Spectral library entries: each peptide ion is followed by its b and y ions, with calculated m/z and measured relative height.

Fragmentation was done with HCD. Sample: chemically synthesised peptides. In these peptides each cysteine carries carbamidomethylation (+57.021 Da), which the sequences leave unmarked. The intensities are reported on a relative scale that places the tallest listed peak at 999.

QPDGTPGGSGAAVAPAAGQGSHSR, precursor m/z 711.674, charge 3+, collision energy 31
175.119	32	y1
226.119	24	b2
262.151	29	y2
364.675	25	y7++
399.210	28	y3
400.194	40	y8++
435.712	24	y9++
484.239	580	y10++
486.242	20	y4
499.215	125	b5
519.757	156	y11++
543.263	82	y5
569.292	36	y12++
604.810	11	y13++
640.329	18	y14++
653.289	8	b7
668.839	10	y15++
671.322	40	y6
728.343	199	y7
740.866	11	y17++
769.377	20	y18++
797.342	9	b9
799.381	169	y8
817.903	349	y19++
854.364	78	b10
868.427	7	y20++
870.418	123	y9
925.401	80	b11
967.470	999	y10
996.438	165	b12
1038.508	312	y11
1095.506	27	b13
1137.576	66	y12
1166.544	35	b14
1208.613	40	y13
1279.650	7	y14
1336.672	15	y15

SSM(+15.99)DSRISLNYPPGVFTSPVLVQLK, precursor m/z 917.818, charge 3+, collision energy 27
147.113	90	y1
260.197	66	y2
388.255	52	y3
554.259	67	b10++
600.408	43	y5
635.790	165	b11++
684.317	50	b12++
692.914	40	y13++
741.440	999	y14++
796.529	112	y7
810.888	69	b15++
883.561	52	y8
934.946	34	b17++
984.609	59	y9
993.467	60	b9
1107.510	153	b10
1131.677	192	y10
1182.599	77	b22++
1230.746	36	y11
1270.573	560	b11
1384.820	242	y13
1481.873	127	y14

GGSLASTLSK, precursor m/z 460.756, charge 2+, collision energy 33
115.050	42	b2
147.113	106	y1
202.082	172	b3
234.145	183	y2
315.166	31	b4
347.229	66	y3
360.219	20	y7++
386.203	17	b5
448.277	75	y4
535.309	388	y5
606.346	999	y6
719.430	141	y7
806.462	48	y8

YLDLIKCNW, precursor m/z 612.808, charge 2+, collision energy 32
205.097	182	y1
277.155	579	b2
319.140	66	y2
392.182	999	b3
417.221	6	y6++
479.171	269	y3
505.266	224	b4
607.266	822	y4
618.350	60	b5
720.350	359	y5
833.434	173	y6
906.475	49	b7
948.461	541	y7
1020.518	61	b8
1061.545	88	y8